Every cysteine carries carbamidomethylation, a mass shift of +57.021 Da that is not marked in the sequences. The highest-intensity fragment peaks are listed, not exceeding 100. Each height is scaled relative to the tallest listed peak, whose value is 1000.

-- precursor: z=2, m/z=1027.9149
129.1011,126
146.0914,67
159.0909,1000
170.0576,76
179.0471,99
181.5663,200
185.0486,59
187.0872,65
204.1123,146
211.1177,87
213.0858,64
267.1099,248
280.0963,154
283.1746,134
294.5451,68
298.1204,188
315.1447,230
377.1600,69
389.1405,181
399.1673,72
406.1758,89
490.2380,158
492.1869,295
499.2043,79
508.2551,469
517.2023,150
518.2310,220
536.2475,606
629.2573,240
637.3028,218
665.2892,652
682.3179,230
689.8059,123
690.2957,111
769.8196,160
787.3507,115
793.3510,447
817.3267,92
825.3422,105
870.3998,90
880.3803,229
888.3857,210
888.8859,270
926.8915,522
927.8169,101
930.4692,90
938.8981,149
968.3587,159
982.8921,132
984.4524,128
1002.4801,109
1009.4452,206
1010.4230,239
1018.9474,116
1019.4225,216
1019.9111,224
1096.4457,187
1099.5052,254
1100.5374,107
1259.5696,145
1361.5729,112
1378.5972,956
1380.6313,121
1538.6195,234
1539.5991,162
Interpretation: SDWQCPGKKRCCPDTC, good, 90%
Mods: only the fixed ones | Share of listed intensity explained: 37% | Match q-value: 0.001 | From protein: Antileukoproteinase (SLPI, P03973) | Position in protein: 53-68 | Species: Homo sapiens | Observed mass: 2053.815 Da | Residues whose order the peaks leave open: S1-D2, P6-K8, K9-D14
Peak identities: W immonium (159.0909) | y1 (179.0471) | y2 (280.0963) | internal PGK (283.1746) | b3 (389.1405) | b4 (517.2023) | y11(2+) (689.8059) | y12(2+) (769.8196) | y13-NH3(2+) (825.3422) | b14(2+) (888.3857) | b14(2+) M+1 (888.8859) | y14(2+) (926.8915) | b15(2+) (938.8981) | precursor-NH3(2+) (1019.4225) | y8 (1096.4457) | y11-NH3 (1361.5729) | y11 (1378.5972) | y12 (1538.6195)

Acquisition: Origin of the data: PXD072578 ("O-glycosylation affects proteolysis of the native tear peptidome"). The sample was prepared from Homo sapiens. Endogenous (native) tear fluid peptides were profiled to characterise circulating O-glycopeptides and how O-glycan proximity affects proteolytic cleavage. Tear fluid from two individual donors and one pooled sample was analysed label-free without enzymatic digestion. The sample: material: tear fluid; extract: endogenous peptides (10 kDa filtrate). Peptides analyzed as is, no protease digest. Peptides were fragmented with HCD and the spectra were recorded on Orbitrap Eclipse.